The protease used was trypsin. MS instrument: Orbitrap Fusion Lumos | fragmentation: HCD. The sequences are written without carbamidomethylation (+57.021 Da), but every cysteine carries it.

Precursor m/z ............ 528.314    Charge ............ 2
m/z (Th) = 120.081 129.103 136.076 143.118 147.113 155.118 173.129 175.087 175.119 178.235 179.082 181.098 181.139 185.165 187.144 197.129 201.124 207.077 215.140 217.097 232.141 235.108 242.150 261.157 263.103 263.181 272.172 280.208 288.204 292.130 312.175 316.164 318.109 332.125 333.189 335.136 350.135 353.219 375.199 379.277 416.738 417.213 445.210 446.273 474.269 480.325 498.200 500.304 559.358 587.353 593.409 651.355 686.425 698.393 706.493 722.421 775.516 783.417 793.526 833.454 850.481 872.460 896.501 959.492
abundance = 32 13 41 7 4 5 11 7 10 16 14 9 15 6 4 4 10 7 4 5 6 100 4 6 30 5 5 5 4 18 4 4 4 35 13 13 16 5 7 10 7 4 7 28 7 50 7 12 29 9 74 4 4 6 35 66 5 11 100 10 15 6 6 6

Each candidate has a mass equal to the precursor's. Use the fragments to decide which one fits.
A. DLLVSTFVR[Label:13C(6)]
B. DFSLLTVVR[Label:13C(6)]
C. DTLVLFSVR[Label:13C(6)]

B; DFSLLTVVR[Label:13C(6)]. Match counts for b and y ions: 2 for A, 9 for B and 2 for C.

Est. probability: 99%
Fragment annotation:
* 120.081 = immonium F
* 173.129 = internal SL-CO
* 181.139 = y1
* 187.144 = internal LT-CO
* 197.129 = internal LT-H2O
* 201.124 = internal SL
* 215.140 = internal LT
* 235.108 = a2
* 263.103 = b2
* 263.181 = y2-NH3
* 280.208 = y2
* 288.204 = y5-H2O²⁺
* 332.125 = b3-H2O
* 350.135 = b3
* 379.277 = y3
* 445.210 = b4-H2O
* 480.325 = y4
* 593.409 = y5
* 706.493 = y6
* 775.516 = y7-H2O
* 793.526 = y7